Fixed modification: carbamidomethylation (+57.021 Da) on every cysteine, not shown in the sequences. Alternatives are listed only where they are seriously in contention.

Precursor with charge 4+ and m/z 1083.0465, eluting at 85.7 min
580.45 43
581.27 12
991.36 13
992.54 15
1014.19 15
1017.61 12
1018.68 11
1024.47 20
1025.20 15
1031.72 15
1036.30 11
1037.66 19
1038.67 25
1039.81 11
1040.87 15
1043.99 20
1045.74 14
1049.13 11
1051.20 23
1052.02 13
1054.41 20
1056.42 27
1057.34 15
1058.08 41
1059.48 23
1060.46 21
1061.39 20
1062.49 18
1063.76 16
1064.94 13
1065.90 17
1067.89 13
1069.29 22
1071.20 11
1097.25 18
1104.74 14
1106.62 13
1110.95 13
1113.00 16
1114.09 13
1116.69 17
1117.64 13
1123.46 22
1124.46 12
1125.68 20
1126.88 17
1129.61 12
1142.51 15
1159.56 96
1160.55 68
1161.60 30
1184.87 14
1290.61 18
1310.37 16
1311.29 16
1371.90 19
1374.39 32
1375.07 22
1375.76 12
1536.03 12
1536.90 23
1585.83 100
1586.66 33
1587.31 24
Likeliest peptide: ILDDLSPHDQFDLISFSSEATTWKPLLVPASTENVNEAK selected as M+1 (prob. 75%) / ILDDLSPHDQ(+0.98)FDLISFSSEATTWKPLLVPASTENVNEAK (prob. 10%)
The 1 Da shift has two readings: isotope or deamidation.
Neutral mass: 4328.157 Da (M+1 peak)
Explained peaks, assuming the first: 991.36 = y9; 1159.56 = y11; 580.45 = y11^2; 1371.90 = y13; 1374.39 = b24^2; 1536.03 = b27^2; 1024.47 = b27^3; 1142.51 = y11-17 or b31^3; 1310.37 = y24^2 or b23^2; 1160.55 = y11+i

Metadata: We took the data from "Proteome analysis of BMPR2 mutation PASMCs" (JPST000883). The sample material stems from Mus musculus. The sample: material: pulmonary artery smooth muscle cells; genotype: BMPR2 mutant, PERK conditional knockout; treatment: hypoxia. Digestion enzyme: trypsin. The experiment used Orbitrap Fusion ETD as its mass spectrometer. The fragment scans are low resolution (about ±0.5 m/z).